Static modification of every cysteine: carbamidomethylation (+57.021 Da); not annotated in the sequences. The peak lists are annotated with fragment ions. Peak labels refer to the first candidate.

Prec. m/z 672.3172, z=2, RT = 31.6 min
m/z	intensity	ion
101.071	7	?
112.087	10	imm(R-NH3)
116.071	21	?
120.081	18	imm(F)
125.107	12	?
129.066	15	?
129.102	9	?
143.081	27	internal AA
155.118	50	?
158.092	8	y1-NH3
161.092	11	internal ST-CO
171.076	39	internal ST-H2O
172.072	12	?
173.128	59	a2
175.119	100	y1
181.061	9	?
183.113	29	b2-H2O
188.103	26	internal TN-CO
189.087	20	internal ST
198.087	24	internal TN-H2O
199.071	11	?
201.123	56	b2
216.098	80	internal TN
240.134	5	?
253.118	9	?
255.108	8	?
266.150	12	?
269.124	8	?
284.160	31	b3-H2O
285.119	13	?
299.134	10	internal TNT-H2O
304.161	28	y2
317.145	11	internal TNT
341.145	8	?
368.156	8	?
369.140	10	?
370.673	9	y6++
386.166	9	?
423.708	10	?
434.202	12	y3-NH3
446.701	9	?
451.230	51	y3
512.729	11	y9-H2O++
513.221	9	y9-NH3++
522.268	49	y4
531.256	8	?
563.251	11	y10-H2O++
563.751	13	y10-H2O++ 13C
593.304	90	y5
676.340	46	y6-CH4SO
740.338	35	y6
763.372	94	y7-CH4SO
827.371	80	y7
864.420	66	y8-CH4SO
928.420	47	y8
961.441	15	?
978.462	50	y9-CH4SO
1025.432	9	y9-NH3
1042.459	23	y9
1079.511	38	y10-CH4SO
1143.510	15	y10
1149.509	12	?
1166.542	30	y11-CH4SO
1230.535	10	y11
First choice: LSTNTSM[+15.9949]AAFER [high, 99%]
Mods: oxidation on M7; Formula: C55H90N16O21S; Calculated monoisotopic mass: 1342.6187 Da; Mass error: +0.8 ppm; Intensity explained: 83%; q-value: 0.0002; Protein match: Membrane-associated 30 kD protein-like (Synpcc7942_0794, Q31Q43); Position in protein: 159-170; Precursor neutral mass: 1342.620 Da; Residues whose order the peaks leave open: none

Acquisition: Organism of origin: Synechococcus elongatus PCC 7942 = FACHB-805. Conditions of this sample: strain: PCC 7942; material: isolated thylakoid membranes; genotype: wild type; medium: BG11; treatment: growth light (40 µmol photons m-2 s-1); time: 14 days. The digestion used trypsin. Instrument of acquisition: Q Exactive.